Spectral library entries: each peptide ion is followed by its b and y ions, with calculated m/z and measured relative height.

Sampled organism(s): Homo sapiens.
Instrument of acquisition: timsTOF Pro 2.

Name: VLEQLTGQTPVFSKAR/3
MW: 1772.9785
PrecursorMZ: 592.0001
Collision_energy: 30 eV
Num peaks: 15
342.202 13 b(3)
374.251 61 y(3)
402.740 35 y(7)^2+
453.264 61 y(8)^2+
461.283 18 y(4)
583.345 40 b(5)
596.328 100 y(11)^2+
608.352 66 y(5)
764.922 64 b(14)^2+
804.473 16 y(7)
837.962 13 y(15)^2+
869.473 27 b(8)
905.520 38 y(8)
1090.600 44 y(10)
1191.648 29 y(11)

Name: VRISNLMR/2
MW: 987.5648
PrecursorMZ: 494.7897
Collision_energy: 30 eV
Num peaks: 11
256.177 42 b(2)
306.159 17 y(2)
369.261 8 b(3)
419.243 50 y(3)
456.293 22 b(4)
533.286 60 y(4)
570.336 100 b(5)
620.318 57 y(5)
683.420 54 b(6)
733.403 85 y(6)
814.460 25 b(7)

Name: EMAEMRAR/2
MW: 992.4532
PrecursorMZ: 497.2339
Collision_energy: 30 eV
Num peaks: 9
246.156 63 y(2)
261.090 39 b(2)
402.257 24 y(3)
461.170 44 b(4)
533.298 59 y(4)
662.340 37 y(5)
733.377 51 y(6)
748.312 100 b(6)
864.418 46 y(7)

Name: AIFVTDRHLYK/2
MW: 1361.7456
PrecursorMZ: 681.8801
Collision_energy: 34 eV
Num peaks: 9
332.197 65 b(3)
431.265 100 b(4)
532.313 42 b(5)
560.319 58 y(4)
716.420 21 y(5)
932.495 21 y(7)
1031.563 50 y(8)
1053.584 75 b(9)
1178.632 23 y(9)

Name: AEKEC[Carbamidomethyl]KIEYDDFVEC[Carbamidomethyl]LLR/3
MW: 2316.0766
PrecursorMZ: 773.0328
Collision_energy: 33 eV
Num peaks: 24
329.182 31 b(3)
345.684 100 y(5)^2+
373.679 69 b(6)^2+
401.287 10 y(3)
494.742 100 b(8)^2+
561.318 23 y(4)
576.274 69 b(9)^2+
583.779 13 y(9)^2+
633.787 10 b(10)^2+
665.311 10 y(10)^2+
690.360 22 y(5)
691.301 46 b(11)^2+
729.832 56 y(11)^2+
746.350 80 b(6)
764.835 50 b(12)^2+
789.429 21 y(6)
814.369 41 b(13)^2+
859.434 69 b(7)
878.890 27 b(14)^2+
1051.524 21 y(8)
1059.006 33 y(16)^2+
1166.551 10 y(9)
1329.614 23 y(10)
1381.594 10 b(11)

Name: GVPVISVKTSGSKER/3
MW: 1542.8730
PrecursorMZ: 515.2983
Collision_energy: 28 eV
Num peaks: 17
432.257 11 y(3)
446.746 12 y(8)^2+
466.302 17 b(5)
496.280 19 y(9)^2+
519.289 11 y(4)
539.796 68 y(10)^2+
576.310 6 y(5)
596.338 100 y(11)^2+
645.872 5 y(12)^2+
663.342 24 y(6)
685.388 33 b(14)^2+
694.399 26 y(13)^2+
764.390 37 y(7)
892.485 12 y(8)
991.553 5 y(9)
1078.585 27 y(10)
1191.669 5 y(11)

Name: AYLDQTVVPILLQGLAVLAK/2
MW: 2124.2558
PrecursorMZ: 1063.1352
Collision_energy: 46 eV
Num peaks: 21
218.150 9 y(2)
235.108 35 b(2)
331.234 44 y(3)
348.192 64 b(3)
430.302 36 y(4)
463.219 42 b(4)
501.340 55 y(5)
591.277 50 b(5)
671.445 30 y(7)
692.325 50 b(6)
791.393 50 b(7)
799.504 9 y(8)
890.462 25 b(8)
912.588 56 y(9)
1025.672 35 y(10)
1138.756 50 y(11)
1213.683 46 b(11)
1235.809 100 y(12)
1334.877 19 y(13)
1433.945 24 y(14)
1534.993 11 y(15)

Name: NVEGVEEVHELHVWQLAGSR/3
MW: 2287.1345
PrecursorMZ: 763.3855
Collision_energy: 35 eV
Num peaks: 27
214.119 12 b(2)
343.161 70 b(3)
390.210 47 y(4)
400.183 44 b(4)
458.754 65 y(8)^2+
499.251 88 b(5)
503.294 60 y(5)
527.283 70 y(9)^2+
631.352 80 y(6)
648.346 38 y(11)^2+
686.828 72 b(12)^2+
716.876 40 y(12)^2+
757.336 12 b(7)
766.410 90 y(13)^2+
817.432 73 y(7)
830.931 15 y(14)^2+
893.431 35 b(15)^2+
895.453 28 y(15)^2+
916.500 70 y(8)
944.987 51 y(16)^2+
973.498 28 y(17)^2+
1038.019 100 y(18)^2+
1053.559 52 y(9)
1166.643 31 y(10)
1235.590 17 b(11)
1295.686 47 y(11)
1432.744 15 y(12)

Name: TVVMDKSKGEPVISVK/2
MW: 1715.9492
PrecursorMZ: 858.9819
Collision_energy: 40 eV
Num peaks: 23
300.192 68 b(3)
333.213 100 y(3)
431.232 41 b(4)
446.297 71 y(4)
546.259 84 b(5)
642.419 91 y(6)
674.354 62 b(6)
761.386 18 b(7)
771.461 93 y(7)
828.483 88 y(8)
889.481 52 b(8)
946.503 45 b(9)
956.578 20 y(9)
1043.609 48 y(10)
1075.545 61 b(10)
1171.704 55 y(11)
1172.598 18 b(11)
1271.666 39 b(12)
1286.731 100 y(12)
1384.750 38 b(13)
1417.772 18 y(13)
1516.840 18 y(14)
1570.851 20 b(15)